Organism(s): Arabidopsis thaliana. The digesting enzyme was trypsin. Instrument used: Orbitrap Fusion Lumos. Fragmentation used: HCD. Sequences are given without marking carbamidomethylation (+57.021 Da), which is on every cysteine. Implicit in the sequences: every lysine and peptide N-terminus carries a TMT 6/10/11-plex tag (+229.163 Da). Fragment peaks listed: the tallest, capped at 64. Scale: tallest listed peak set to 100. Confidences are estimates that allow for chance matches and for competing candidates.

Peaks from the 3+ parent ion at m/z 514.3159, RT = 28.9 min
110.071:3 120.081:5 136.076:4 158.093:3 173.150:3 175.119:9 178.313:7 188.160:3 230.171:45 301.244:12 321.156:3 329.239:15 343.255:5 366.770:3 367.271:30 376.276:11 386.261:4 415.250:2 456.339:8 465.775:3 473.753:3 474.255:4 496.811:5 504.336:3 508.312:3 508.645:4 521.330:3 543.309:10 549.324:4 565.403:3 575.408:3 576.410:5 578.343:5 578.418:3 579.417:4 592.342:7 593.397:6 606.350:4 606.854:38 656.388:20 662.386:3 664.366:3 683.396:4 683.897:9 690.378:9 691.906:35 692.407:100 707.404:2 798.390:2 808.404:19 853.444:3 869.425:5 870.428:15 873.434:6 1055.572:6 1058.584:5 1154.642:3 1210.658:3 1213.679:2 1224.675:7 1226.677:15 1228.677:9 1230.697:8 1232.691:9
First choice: VGYGSDKK
Confidence in the match: 0.99
Modified residues: only the fixed ones | Molecular formula: C61[13C]12H120N13[15N]3O19 | Share of listed intensity explained: 35% | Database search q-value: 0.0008 | Specificity: one end was not made by the enzyme | Residues whose order the peaks leave open: S5-D6
Peak annotations:
cleaved tag	230.17
y7 2+	606.85
y2 2+	367.27
b6	808.40
b1	329.24
a1	301.24
y1	376.28
y5 2+	496.81
y6 2+	578.34
b4	606.35
p-NH3 3+	508.65
immonium Y	136.08
b2	386.26
b3	549.32
p-H2O 3+	508.31
a3	521.33